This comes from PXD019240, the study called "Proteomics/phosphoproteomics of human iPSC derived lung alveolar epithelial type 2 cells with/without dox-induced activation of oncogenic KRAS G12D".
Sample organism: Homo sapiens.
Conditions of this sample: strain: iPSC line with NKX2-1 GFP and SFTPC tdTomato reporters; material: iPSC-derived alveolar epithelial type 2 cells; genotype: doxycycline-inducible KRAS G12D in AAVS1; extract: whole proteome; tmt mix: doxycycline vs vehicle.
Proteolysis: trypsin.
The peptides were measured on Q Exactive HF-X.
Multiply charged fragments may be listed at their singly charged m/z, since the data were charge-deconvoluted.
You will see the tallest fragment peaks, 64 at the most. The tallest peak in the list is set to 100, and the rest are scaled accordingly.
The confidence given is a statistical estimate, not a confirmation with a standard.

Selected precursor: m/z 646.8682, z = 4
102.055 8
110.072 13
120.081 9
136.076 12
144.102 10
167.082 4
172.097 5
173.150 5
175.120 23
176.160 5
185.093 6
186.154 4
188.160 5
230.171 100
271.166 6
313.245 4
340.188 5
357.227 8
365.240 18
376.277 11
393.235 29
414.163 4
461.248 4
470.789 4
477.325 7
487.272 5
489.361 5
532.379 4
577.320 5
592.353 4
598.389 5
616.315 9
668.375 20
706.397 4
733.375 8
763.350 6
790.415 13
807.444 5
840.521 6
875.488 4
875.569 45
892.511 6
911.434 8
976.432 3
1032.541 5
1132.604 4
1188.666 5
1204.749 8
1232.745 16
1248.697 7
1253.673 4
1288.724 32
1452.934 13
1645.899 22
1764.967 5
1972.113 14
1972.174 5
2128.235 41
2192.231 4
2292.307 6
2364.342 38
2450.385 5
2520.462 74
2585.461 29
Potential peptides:
  (tmt)-YPSLGQK(tmt)PGGSDFLM(ox)K(tmt)R (confidence 90%)
Molecular formula: C108[13C]12H193N26[15N]3O31S; Species: Homo sapiens; Measured neutral mass: 2583.444 Da
Identified fragments: 175.120 (y_1); 532.379 (y_2); 2192.231 (y_16); 393.235 (b_1); 577.320 (b_3); 875.488 (b_6); 1232.745 (b_7); 1645.899 (b_12); 875.569 (y_5-CH4SO); 1288.724 (y_10-CH4SO); 2128.235 (y_16-CH4SO); 365.240 (a_1); 1204.749 (a_7); 120.081 (immonium F); 136.076 (immonium Y); 230.171 (tag ion)